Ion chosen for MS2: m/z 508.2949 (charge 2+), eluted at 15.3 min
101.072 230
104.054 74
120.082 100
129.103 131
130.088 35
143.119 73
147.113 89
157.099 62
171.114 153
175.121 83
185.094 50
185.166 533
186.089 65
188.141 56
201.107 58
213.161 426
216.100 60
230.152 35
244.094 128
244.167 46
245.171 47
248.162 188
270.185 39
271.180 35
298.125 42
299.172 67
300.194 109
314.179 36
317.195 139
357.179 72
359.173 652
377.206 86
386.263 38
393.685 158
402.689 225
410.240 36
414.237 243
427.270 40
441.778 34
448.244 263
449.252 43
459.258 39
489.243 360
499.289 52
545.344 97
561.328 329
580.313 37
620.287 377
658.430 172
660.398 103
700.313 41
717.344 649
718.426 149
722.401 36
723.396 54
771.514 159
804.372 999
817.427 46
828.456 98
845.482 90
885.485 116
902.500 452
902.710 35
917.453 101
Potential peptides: {"LGQGVLAETK": "99%"}
PTMs: none | Monoisotopic mass: 1014.5710 Da | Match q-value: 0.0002 | Protein match: YcaO domain-containing protein (C3Y92_13640, A0A4P6HLY3) | Location: 42-51 | Neutral mass: 1014.575 Da | Residues whose order the peaks leave open: none
Fragment matches: 147.11 is y1 | 248.16 is y2 | 377.21 is y3 | 448.24 is y4 | 561.33 is y5 | 660.40 is y6 | 845.48 is y8 | 902.50 is y9 | 171.11 is b2 | 299.17 is b3 | 129.10 is y1-H2O | 130.09 is y1-NH3 | 230.15 is y2-H2O | 828.46 is y8-NH3 | 414.24 is y8-H2O++ | 143.12 is a2 | 271.18 is a3 | 499.29 is p-H2O++ | 270.19 is int. GVL | 101.07 is Q immonium
Likely co-fragmented peptide: VLSPMGDAAR, charge 2, m/z 508.77; its peaks: 175.12 is y1 | 213.16 is b2 | 300.19 is b3 | 317.20 is y3 | 489.24 is y5 | 620.29 is y6 | 717.34 is y7 | 804.37 is y8 | 917.45 is y9

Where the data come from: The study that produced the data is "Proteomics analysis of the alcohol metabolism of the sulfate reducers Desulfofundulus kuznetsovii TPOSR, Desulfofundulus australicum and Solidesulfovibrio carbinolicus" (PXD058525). The digesting enzyme was trypsin. Precursors were fragmented using HCD; instrument: Orbitrap Exploris 480.